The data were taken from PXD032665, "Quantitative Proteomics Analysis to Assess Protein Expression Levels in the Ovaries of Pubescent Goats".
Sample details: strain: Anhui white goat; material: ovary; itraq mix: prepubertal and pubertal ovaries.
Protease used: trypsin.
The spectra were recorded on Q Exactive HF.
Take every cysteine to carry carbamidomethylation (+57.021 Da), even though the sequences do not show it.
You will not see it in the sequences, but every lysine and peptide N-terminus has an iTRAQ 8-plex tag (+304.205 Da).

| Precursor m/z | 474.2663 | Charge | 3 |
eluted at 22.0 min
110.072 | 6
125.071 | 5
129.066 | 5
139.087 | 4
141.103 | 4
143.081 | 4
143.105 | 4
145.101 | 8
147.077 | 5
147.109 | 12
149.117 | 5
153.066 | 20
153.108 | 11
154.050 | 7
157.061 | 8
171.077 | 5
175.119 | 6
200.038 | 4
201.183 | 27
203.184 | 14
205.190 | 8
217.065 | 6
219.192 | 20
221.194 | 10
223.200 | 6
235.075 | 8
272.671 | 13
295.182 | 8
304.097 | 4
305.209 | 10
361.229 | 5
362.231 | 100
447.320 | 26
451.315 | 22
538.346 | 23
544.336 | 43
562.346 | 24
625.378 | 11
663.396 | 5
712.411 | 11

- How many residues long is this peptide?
  It contains 8 residues.

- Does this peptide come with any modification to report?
  Yes, the peptide is modified: oxidation on M4.

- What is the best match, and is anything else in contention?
  GISM[Oxidation]SSSK (prob. 99%)

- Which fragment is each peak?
  235.075 → internal-SM[Oxidation]
305.209 → whole tag
362.231 → b1
447.320 → a2
451.315 → y1
538.346 → y2
544.336 → b3-H2O
562.346 → b3
625.378 → y3
712.411 → y4

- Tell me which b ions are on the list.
  b1 and b3.